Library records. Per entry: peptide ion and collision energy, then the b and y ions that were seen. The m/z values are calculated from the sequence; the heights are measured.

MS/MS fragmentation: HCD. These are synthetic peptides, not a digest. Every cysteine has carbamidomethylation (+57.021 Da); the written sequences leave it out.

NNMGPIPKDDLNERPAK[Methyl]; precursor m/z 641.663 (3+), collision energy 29
[161.1284,1] y(1)
[229.0931,64] b(2)
[329.2183,5] y(3)
[360.1336,19] b(3)
[417.1551,3] b(4)
[421.2481,18] y(7)^2
[478.7616,9] y(8)^2
[536.2751,3] y(9)^2
[600.3226,3] y(10)^2
[614.3621,2] y(5)
[648.8489,100] y(11)^2
[705.3910,6] y(12)^2
[753.9174,45] y(13)^2
[782.4281,97] y(14)^2
[841.4890,5] y(7)
[846.4121,8] b(15)^2
[847.9484,40] y(15)^2
[904.9698,2] y(16)^2
[956.5160,5] y(8)
[1071.5430,5] y(9)
[1082.4935,2] b(10)
[1296.6907,12] y(11)

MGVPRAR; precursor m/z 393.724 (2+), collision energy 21
[175.1190,41] y(1)
[189.0692,76] b(2)
[246.1561,15] y(2)
[250.1586,67] y(4)^2
[288.1376,52] b(3)
[299.6928,21] y(5)^2
[328.2036,23] y(6)^2
[499.3099,100] y(4)
[612.3286,28] b(6)
[655.3998,25] y(6)

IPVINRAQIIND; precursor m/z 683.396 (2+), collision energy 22
[134.0448,1] y(1)
[211.1441,19] b(2)
[248.0877,77] y(2)
[310.2125,21] b(3)
[361.1718,42] y(3)
[423.2966,10] b(4)
[446.7718,14] b(8)^2
[474.2558,18] y(4)
[503.3138,61] b(9)^2
[537.3395,4] b(5)
[559.8558,71] b(10)^2
[578.3276,3] y(10)^2
[602.3144,7] y(5)
[616.8773,84] b(11)^2
[626.8541,100] y(11)^2
[673.3515,4] y(6)
[693.4406,7] b(6)
[764.4777,7] b(7)
[829.4526,3] y(7)
[892.5363,30] b(8)
[943.4955,17] y(8)
[1005.6204,47] b(9)
[1056.5796,18] y(9)
[1118.7045,47] b(10)
[1155.6481,16] y(10)
[1252.7008,7] y(11)